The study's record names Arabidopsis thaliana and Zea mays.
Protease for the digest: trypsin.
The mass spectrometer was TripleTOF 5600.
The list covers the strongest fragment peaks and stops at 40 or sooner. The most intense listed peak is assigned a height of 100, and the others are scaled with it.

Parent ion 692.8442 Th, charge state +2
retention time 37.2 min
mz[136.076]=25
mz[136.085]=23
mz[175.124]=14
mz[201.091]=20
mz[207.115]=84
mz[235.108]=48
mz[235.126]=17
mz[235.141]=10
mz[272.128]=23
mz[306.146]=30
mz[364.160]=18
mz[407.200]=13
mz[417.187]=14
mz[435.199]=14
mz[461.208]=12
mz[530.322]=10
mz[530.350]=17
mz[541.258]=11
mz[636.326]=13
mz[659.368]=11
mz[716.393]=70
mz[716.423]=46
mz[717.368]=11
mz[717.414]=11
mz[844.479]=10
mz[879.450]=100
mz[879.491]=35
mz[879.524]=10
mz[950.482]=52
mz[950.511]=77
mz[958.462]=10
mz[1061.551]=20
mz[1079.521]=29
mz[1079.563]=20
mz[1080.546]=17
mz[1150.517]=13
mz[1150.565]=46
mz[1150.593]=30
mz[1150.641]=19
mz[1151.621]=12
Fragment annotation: y1 +R (175.12); y4 +ELL (530.32); y5 +E (659.37); y6 +G (716.39); y7 +Y (879.45); y8 +A (950.48); y9 +E (1079.52); y10 +A (1150.57); b2 +AY (235.11); b3 +A (306.15); b4 +E (435.20); y9-H2O (1061.55); b4-H2O (417.19); a2 (207.12); imm Y (136.08)
Assignment: AYAEAYGEELLR (confident)
Modified residues: none
Monoisotopic mass: 1383.6670 Da
Mass error: +4.9 ppm
Matched intensity: 53%
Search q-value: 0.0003
Measured neutral mass: 1383.674 Da